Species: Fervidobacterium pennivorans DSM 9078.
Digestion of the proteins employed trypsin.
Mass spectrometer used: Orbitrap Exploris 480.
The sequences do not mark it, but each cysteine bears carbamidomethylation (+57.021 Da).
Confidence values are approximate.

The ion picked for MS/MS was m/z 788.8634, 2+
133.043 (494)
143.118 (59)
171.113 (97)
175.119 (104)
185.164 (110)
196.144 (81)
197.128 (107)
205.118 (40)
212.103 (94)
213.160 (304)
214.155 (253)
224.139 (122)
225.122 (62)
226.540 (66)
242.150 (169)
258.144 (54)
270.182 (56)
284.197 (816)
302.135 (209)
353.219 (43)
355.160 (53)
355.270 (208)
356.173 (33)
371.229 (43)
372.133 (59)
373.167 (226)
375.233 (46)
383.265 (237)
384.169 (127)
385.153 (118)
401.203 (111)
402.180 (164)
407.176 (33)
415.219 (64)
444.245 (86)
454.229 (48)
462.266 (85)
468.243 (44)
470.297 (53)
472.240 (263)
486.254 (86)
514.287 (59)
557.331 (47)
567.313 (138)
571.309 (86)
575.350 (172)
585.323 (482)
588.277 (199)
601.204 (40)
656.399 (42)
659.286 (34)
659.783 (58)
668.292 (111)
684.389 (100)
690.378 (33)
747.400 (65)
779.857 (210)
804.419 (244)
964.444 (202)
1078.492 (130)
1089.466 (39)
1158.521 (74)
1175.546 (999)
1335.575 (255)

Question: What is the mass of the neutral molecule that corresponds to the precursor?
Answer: 1575.712 Da, which is the difference m/z − 1.00728 multiplied by 2.

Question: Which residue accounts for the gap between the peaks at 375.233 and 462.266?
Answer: The step is 87.033; serine (S) has residue mass 87.032 and matches it.

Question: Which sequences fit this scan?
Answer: QLCPNCGGDISSIR
Conf.: high

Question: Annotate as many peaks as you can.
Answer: 175.119 is y1 | 375.233 is y3 | 462.266 is y4 | 575.350 is y5 | 690.378 is y6 | 747.400 is y7 | 804.419 is y8 | 964.444 is y9 | 1078.492 is y10 | 1175.546 is y11 | 588.277 is y11(2+) | 1335.575 is y12 | 668.292 is y12(2+) | 242.150 is b2 | 402.180 is b3 | 1158.521 is y11-NH3 | 659.286 is y12-H2O(2+) | 659.783 is y12-NH3(2+) | 224.139 is b2-H2O | 225.122 is b2-NH3 | 384.169 is b3-H2O | 385.153 is b3-NH3 | 214.155 is a2 | 779.857 is precursor-H2O(2+) | 212.103 is PN internal | 372.133 is CPN internal | 601.204 is PNCGGD internal | 133.043 is C(cam) immonium

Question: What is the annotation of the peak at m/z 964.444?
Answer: The ion y9 gives the peak at m/z 964.444; it corresponds to the last 9 residues (CGGDISSIR), charge 1+.

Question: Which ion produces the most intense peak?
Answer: The m/z 1175.546 peak is y11, meaning the last 11 residues (PNCGGDISSIR), charge 1+.